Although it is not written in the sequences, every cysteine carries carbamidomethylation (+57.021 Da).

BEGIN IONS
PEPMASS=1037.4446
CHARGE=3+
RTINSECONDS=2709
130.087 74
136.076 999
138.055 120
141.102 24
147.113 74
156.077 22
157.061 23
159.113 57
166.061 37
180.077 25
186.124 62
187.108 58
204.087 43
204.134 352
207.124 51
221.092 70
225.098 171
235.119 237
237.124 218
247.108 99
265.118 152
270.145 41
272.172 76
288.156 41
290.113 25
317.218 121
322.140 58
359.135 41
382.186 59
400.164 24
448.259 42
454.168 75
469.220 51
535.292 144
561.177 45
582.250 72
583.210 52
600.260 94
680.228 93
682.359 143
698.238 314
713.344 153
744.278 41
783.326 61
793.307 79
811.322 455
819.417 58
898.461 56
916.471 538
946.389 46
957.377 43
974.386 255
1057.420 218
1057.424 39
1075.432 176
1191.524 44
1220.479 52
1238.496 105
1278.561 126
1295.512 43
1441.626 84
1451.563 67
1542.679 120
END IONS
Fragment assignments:
147.113  y1
204.134  y2
317.218  y3
159.113  y3^2
448.259  y4
535.292  y5
682.359  y6
819.417  y7
916.471  y8
1191.524  y10
1278.561  y11
1441.626  y12
1542.679  y13
225.098  b2
454.168  b5
583.210  b6
698.238  b7
811.322  b8
974.386  b9
1075.432  b10
1238.496  b11
1295.512  b12
130.087  y1-NH3
186.124  y2-H2O
187.108  y2-NH3
898.461  y8-H2O
680.228  b7-H2O
793.307  b8-H2O
1057.424  b10-H2O
1220.479  b11-H2O
1451.563  b14-H2O
783.326  a8
946.389  a9
207.124  internal PH-CO
221.092  internal YG
235.119  internal PH
237.124  internal YT-CO
247.108  internal YT-H2O
265.118  internal YT
270.145  internal SVT-H2O
288.156  internal SVT
322.140  internal TYG
382.186  internal PHF
469.220  internal PHFS
600.260  internal PHFSM
713.344  internal PHFSMI
136.076  imm. Y
Interpretation: HSGGDEDIYTYGSSVTYSCDPHFSMIGK (prob. 99%)
PTMs: only the fixed ones | Calculated monoisotopic mass: 3109.3070 Da | Matched intensity: 88% | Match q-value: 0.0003

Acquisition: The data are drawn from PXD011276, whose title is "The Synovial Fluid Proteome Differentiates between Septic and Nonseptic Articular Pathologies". Material from Equus caballus was analysed. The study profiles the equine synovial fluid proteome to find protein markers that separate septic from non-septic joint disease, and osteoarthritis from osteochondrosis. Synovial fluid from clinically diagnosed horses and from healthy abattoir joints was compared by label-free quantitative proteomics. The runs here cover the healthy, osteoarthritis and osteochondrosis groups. Experimental condition: material: synovial fluid; health: healthy; collection: post mortem, abattoir; extract: ProteoMiner low-abundance protein enrichment, on-bead tryptic digest. The proteins were cleaved with trypsin. Data acquired on Q Exactive.